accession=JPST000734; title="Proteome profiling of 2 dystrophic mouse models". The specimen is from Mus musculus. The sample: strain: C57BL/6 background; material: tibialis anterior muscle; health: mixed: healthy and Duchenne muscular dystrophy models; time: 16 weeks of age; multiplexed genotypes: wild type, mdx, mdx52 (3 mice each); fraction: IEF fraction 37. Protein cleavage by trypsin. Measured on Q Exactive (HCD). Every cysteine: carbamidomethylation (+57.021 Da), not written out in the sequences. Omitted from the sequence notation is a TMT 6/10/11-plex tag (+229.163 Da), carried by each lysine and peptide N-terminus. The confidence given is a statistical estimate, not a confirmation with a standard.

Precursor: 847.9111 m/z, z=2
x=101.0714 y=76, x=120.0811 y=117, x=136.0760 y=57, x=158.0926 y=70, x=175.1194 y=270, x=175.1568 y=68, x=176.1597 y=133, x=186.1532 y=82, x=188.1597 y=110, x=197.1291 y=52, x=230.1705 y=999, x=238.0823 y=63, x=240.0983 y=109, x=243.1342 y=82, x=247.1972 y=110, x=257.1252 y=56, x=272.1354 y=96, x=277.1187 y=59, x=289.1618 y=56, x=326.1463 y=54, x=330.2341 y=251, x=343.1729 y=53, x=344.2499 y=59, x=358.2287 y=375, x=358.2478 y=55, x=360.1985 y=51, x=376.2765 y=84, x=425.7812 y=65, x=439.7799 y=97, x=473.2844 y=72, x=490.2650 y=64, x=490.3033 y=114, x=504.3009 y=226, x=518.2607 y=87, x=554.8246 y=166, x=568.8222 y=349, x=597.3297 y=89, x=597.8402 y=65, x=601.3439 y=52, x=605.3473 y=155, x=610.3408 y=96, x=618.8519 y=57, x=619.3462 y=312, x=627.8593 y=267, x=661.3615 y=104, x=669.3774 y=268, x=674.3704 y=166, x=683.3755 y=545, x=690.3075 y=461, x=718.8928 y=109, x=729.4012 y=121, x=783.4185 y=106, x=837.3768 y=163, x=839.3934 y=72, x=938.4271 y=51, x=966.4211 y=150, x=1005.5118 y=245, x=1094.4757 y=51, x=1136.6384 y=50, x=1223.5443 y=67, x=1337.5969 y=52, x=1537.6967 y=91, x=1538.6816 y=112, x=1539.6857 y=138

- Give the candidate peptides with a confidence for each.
  QCGDFEQQLANR
Probability: 99%

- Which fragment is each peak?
  175.1194 = y1, 289.1618 = y2, 360.1985 = y3, 473.2844 = y4, 601.3439 = y5, 729.4012 = y6, 1005.5118 = y8, 1337.5969 = y11, 358.2287 = b1, 518.2607 = b2, 690.3075 = b4, 837.3768 = b5, 966.4211 = b6, 1094.4757 = b7, 158.0926 = y1-NH3, 272.1354 = y2-NH3, 343.1729 = y3-NH3, 330.2341 = a1, 490.2650 = a2, 938.4271 = a6, 839.3934 = precursor-NH3++, 101.0714 = immonium Q, 120.0811 = immonium F, 230.1705 = whole tag

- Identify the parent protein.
  Conserved oligomeric Golgi complex subunit 7 (Cog7, Q3UM29), residues 481 to 492.

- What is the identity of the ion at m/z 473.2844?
  Peak at m/z 473.2844, assigned y4: the last 4 residues (LANR), charge 1+.